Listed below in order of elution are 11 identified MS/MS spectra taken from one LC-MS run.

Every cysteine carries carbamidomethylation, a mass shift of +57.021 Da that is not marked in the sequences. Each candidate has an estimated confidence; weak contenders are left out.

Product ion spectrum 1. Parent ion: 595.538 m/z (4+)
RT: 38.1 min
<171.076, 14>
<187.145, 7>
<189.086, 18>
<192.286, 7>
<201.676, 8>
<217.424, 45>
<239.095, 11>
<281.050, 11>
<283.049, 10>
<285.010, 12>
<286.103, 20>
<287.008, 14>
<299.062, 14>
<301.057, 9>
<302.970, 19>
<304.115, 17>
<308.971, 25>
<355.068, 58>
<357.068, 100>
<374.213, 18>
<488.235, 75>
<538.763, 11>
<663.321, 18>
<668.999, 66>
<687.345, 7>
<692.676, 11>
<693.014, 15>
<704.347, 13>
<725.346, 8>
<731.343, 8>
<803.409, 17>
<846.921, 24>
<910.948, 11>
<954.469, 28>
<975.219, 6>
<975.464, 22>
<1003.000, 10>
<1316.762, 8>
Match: STDAPSQSTGDRKTGSVGSWGAAR
Certainty: 90%
Formula: C96H155N33O38 | Explained intensity: 35% | Backbone bonds with an ion: 9 of 23 | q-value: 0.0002 | Taxon: Homo sapiens
Marked peaks:
b2-H2O+	171.076
b2+	189.086
b3-H2O+	286.103
b3+	304.115
y4+	374.213
y20+++	668.999
y21+++	692.676
y21+++ M+1	693.014
y7+	704.347
y8+	803.409
y17++	846.921
y18++	910.948
y19++	954.469
y20++	1003.000

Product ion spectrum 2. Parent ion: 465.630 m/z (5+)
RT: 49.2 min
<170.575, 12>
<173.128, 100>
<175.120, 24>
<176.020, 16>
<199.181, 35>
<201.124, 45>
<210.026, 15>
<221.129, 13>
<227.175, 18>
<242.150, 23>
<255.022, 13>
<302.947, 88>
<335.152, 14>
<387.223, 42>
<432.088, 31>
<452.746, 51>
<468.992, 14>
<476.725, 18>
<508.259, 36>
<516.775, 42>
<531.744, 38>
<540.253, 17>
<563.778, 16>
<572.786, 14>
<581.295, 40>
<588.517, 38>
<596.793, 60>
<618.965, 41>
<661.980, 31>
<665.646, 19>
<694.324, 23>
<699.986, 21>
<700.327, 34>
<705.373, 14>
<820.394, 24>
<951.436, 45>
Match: ILNEMRDQYEQMAEKNRR
Certainty: 90%
Formula: C95H158N32O32S2 | Explained intensity: 35% | Backbone bonds with an ion: 8 of 17 | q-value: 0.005 | Taxon: Homo sapiens
Marked peaks:
y1+	175.120
a2+	199.181
b2+	227.175
y6++	387.223
y7++	452.746
y8-NH3++	508.259
y8++	516.775
y9-NH3++	572.786
y9++	581.295
y14+++	618.965
y15+++	661.980
y16+++	699.986

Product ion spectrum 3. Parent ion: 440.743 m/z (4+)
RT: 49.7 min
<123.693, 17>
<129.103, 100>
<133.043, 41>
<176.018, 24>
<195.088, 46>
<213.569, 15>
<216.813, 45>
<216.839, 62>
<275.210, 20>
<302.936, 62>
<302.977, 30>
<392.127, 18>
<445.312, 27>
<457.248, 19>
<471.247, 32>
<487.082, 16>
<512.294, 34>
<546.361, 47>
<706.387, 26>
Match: GHVKLSDFGLCTGLKK
Certainty: 90%
Formula: C78H130N22O22S | Explained intensity: 55% | Backbone bonds with an ion: 7 of 15 | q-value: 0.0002
Marked peaks:
y1-H2O+	129.103
Imm-C(cam)	133.043
b2+	195.088
y2+	275.210
y4+	445.312
b9++	471.247
y9++	512.294
y5+	546.361
y6+	706.387

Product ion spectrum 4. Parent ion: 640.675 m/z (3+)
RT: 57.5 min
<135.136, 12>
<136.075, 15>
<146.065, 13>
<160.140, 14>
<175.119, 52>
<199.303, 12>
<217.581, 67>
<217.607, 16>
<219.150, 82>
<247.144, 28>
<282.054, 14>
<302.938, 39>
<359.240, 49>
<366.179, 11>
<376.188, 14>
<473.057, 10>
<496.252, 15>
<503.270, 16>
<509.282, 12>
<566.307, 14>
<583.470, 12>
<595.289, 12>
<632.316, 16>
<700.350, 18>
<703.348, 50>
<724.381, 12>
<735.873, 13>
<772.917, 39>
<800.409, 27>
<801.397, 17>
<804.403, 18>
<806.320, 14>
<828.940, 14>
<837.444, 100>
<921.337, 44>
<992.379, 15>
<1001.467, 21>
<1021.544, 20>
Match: FVEVGRVAYVSFGPHAGK
Certainty: 90%
Formula: C90H134N24O23 | Explained intensity: 38% | Backbone bonds with an ion: 6 of 17 | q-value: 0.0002 | Taxon: Homo sapiens
Marked peaks:
Imm-Y	136.075
a2+	219.150
b2+	247.144
b3+	376.188
y5+	509.282
y6+	566.307
y15++	772.917
y8+	800.409
y16-NH3++	828.940
y16++	837.444
b9+	1021.544

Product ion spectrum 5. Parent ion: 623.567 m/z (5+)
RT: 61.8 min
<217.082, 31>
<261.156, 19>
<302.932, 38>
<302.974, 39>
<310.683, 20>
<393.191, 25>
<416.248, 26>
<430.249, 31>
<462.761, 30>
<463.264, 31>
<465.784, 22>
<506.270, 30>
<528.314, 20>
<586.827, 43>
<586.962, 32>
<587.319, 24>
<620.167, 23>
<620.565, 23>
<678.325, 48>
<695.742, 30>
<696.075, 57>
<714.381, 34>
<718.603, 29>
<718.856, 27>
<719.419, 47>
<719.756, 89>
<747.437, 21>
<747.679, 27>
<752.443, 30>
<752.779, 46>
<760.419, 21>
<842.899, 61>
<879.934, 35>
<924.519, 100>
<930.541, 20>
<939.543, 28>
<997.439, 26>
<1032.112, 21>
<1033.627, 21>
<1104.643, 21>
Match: KSSSLKEVVAGAPRPGLLSLAKPLDAPAVNK
Certainty: 90%
Formula: C139H241N39O41 | Explained intensity: 51% | Backbone bonds with an ion: 10 of 30 | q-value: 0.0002 | Taxon: Homo sapiens
Marked peaks:
y2+	261.156
int. SSLK	416.248
b8++	430.249
y9++	462.761
y9++ M+1	463.264
y5+	528.314
p-NH3^5	620.167
y21+++	695.742
y21+++ M+1	696.075
y7+	714.381
y22+++	719.419
y22+++ M+1	719.756
y23+++	752.443
y23+++ M+1	752.779
b7+	760.419
y9+	924.519
y18++	930.541
b19++	939.543

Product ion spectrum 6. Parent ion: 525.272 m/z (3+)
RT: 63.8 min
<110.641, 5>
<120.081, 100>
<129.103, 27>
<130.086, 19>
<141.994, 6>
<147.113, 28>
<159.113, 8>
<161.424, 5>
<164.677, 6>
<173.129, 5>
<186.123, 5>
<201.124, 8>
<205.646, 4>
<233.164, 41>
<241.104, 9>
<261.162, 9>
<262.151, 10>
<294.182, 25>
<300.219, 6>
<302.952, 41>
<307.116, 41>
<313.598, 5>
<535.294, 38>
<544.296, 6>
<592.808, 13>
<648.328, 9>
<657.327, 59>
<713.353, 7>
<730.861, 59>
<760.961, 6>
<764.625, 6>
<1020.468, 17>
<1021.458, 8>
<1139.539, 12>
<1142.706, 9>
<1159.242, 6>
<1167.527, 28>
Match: LFEDQRFGSSLFK
Certainty: 99%
Formula: C73H108N18O21 | Explained intensity: 63% | Backbone bonds with an ion: 6 of 12 | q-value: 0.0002 | Taxon: Homo sapiens
Marked peaks:
Imm-F	120.081
y1-H2O+	129.103
y1-NH3+	130.086
y1+	147.113
int. SL-CO	173.129
int. SL	201.124
a2+	233.164
b2+	261.162
y2+	294.182
y9++	535.294
y10++	592.808
y11-H2O++	648.328
y11++	657.327
y12++	730.861

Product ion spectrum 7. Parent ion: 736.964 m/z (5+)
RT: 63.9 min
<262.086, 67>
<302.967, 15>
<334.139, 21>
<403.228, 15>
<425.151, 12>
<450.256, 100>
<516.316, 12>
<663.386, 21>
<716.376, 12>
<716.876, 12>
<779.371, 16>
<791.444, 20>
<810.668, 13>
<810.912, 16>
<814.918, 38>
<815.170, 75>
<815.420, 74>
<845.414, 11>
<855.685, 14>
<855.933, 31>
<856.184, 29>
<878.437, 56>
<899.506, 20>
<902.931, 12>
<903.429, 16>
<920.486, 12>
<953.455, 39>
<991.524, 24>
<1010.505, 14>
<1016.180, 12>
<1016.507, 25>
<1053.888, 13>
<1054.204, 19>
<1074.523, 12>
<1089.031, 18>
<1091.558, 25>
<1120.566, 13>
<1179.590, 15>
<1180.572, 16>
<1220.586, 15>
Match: TCYPLESRPSLSLGTITDEEMKTGDPQETLRR
Certainty: 90%
Formula: C154H254N44O56S2 | Explained intensity: 38% | Backbone bonds with an ion: 10 of 31 | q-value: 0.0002 | Taxon: Homo sapiens
Marked peaks:
b2+	262.086
b3+	425.151
y7++	450.256
y12++	716.376
y12++ M+1	716.876
y14++	845.414
y7+	899.506
y15++	902.931
y15++ M+1	903.429
y16++	953.455
y27+++	1016.180
y27+++ M+1	1016.507
y28+++	1053.888
y19++	1089.031
y21-NH3++	1180.572
Another precursor seems to contribute: LGEHNIDVLEGNEQFINAAK/3 at m/z 737.71, with y4+ 403.228, y5+ 516.316, y6+ 663.386, b7+ 779.371, y7+ 791.444, b8+ 878.437, y8+ 920.486, b9+ 991.524, y10+ 1091.558, b10+ 1120.566, y11+ 1220.586

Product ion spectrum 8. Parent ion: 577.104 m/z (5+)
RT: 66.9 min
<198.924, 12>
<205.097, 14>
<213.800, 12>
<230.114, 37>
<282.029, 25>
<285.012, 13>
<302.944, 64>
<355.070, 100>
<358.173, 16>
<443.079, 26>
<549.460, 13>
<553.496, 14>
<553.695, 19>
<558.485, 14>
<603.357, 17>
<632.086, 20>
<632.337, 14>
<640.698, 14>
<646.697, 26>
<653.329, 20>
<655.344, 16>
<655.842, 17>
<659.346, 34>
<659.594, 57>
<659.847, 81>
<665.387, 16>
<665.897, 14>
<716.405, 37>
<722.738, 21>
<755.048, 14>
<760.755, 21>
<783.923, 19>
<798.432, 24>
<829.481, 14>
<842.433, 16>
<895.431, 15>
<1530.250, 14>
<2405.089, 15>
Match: TQQMNNDLEKLTHELEKIGLNKER
Certainty: 90%
Formula: C121H205N37O42S | Explained intensity: 15% | Backbone bonds with an ion: 6 of 23 | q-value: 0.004 | Taxon: Homo sapiens
Marked peaks:
b2+	230.114
b3+	358.173
y15+++	603.357
y6+	716.405
y20+++	798.432
y7+	829.481

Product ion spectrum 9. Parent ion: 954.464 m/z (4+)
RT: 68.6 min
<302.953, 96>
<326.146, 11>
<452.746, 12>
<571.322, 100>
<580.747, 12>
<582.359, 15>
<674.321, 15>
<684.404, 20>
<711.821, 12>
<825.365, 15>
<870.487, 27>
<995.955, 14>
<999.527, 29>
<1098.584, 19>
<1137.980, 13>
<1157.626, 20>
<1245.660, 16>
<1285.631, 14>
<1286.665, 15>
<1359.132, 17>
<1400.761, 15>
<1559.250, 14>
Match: GRMSMKEVDEQMLNVQNKNSSYFVEWIPNNVK
Certainty: 90%
Formula: C165H260N46O52S3 | Explained intensity: 56% | Backbone bonds with an ion: 9 of 31 | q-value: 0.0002
Marked peaks:
int. PNN	326.146
y5+	571.322
b6-NH3+	674.321
y6+	684.404
b12++	711.821
b14++	825.365
y7+	870.487
b17++	995.955
y8+	999.527
y9+	1098.584
y10+	1245.660
b23++	1359.132

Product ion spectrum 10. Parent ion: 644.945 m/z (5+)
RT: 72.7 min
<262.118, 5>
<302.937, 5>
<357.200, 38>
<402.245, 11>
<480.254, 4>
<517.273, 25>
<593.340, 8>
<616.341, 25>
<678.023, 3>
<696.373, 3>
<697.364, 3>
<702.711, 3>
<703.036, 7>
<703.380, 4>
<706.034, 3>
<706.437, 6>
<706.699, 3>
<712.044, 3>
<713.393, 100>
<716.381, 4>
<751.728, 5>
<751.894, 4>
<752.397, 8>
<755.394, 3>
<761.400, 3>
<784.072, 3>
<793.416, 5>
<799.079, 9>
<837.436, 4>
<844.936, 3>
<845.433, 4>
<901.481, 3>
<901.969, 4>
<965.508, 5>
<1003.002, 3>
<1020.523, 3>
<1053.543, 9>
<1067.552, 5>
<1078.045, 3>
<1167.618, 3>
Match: AGLTHLITMDLHQKEIQGFFNIPVDNLR
Certainty: 99%
Formula: C145H230N40O41S | Explained intensity: 76% | Backbone bonds with an ion: 14 of 27 | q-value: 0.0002 | Taxon: Homo sapiens
Marked peaks:
int. FN	262.118
y6++	357.200
y3+	402.245
b5+	480.254
y4+	517.273
b6+	593.340
y5+	616.341
y6-NH3+	696.373
b7+	706.437
b19+++	712.044
y6+	713.393
b13++	716.381
b21+++	799.079
b15++	844.936
b15++ M+1	845.433
b16++	901.481
b17++	965.508
b10+	1053.543
b19++	1067.552

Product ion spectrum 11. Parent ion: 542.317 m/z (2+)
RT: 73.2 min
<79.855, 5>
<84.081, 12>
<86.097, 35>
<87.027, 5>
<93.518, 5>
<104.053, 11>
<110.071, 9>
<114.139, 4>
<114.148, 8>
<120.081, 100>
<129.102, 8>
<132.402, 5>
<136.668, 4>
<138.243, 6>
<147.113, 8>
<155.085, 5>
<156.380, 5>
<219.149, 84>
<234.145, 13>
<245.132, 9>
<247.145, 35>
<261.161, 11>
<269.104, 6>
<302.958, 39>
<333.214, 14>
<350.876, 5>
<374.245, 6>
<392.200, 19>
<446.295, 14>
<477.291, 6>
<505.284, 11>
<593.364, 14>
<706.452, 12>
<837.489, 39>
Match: FVMLFLVSK
Certainty: 99%
Formula: C54H86N10O11S | Explained intensity: 80% | Backbone bonds with an ion: 7 of 8 | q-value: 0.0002 | Taxon: Homo sapiens
Marked peaks:
Imm-K-NH3	84.081
Imm-L/I	86.097
Imm-M	104.053
Imm-F	120.081
y1-H2O+	129.102
y1+	147.113
a2+	219.149
y2+	234.145
int. ML	245.132
b2+	247.145
int. LF	261.161
y3+	333.214
int. LFL	374.245
int. MLF	392.200
y4+	446.295
int. MLFL	505.284
y5+	593.364
y6+	706.452
y7+	837.489

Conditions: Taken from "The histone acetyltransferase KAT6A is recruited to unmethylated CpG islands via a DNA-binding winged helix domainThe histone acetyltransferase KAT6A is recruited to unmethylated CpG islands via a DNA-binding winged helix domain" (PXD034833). The sample is from Homo sapiens. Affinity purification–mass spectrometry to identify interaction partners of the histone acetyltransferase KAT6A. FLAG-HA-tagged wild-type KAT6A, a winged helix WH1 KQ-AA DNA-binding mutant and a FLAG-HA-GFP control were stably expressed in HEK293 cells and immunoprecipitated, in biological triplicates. Protein digestion was performed with trypsin. Instrument: Q Exactive HF, HCD.